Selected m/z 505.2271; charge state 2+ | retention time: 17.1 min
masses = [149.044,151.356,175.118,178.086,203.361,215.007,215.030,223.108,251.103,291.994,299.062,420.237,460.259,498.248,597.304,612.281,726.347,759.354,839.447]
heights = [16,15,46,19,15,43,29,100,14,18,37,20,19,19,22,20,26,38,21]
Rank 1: SYFNAHDR
Estimated probability: 99%
PTMs: none | Molecular formula: C44H60N14O14 | Mass error: -1.7 ppm | Explained intensity: 44% | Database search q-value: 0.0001 | Protein match: Uncharacterized protein (A4S10_03305, A0A045JVJ5) | Neutral mass: 1008.440 Da | Order not fixed by the main ion series: S1-Y2, A5-D7
Ions assigned:
y(1): 175.12
a(2): 223.11
b(2): 251.10
y(4): 498.25
y(5): 612.28
y(6): 759.35

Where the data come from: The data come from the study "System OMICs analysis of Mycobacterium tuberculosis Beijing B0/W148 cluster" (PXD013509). The sample was sourced from Mycobacterium tuberculosis. Recorded for this sample: material: cells; medium: Middlebrook 7H9 with OADC; extract: whole-cell lysate, in-gel trypsin digest. Proteins were proteolysed with trypsin. Tandem mass spectra were obtained on Q Exactive.